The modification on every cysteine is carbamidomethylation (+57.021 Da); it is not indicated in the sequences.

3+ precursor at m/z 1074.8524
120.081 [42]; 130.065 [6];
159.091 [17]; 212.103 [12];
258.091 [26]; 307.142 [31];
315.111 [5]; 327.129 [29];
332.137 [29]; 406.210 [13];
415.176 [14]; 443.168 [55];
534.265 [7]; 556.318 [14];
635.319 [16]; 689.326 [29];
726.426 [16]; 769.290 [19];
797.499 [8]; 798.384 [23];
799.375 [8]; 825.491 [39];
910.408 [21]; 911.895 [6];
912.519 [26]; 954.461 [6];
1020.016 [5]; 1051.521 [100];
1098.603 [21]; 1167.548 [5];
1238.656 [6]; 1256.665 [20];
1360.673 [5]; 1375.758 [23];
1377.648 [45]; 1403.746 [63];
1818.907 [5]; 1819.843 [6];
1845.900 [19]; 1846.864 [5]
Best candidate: RGTLQGLVSWGTFPCGQPNDPGVYTQVCK
Confidence: near certain, 99%
Precursor error: -1.0 ppm; Intensity explained: 85%; Bonds covered: 15 of 28; Protein: Kallikrein-7 (KLK7, P49862); Order not fixed by the main ion series: R1-Q5, G6-L7, G11-T12, P14-Q17, P18-D20, G22-V23, C28-K29
Assignments: 1051.521 = y9 | 1403.746 = b13 | 443.168 = int. PCGQ | 1377.648 = y12 | 120.081 = immonium F | 825.491 = b8 | 307.142 = y2 | 689.326 = y12^2 | 327.129 = int. PND | 912.519 = b9 | 258.091 = int. PC | 798.384 = y6 | 1098.603 = b10 | 910.408 = y16^2 | 1256.665 = b12 | 1845.900 = b17 | 159.091 = immonium W | 635.319 = y5 | 726.426 = b7 | 556.318 = b5 | 406.210 = y3 | 212.103 = int. PN | 797.499 = a8 | 534.265 = y4 | 1238.656 = b12-H2O | 1819.843 = y16 | 954.461 = y8 | 1020.016 = b19-H2O^2 | 315.111 = int. PCG

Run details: Organism of origin: Homo sapiens. The method of fragmentation was HCD.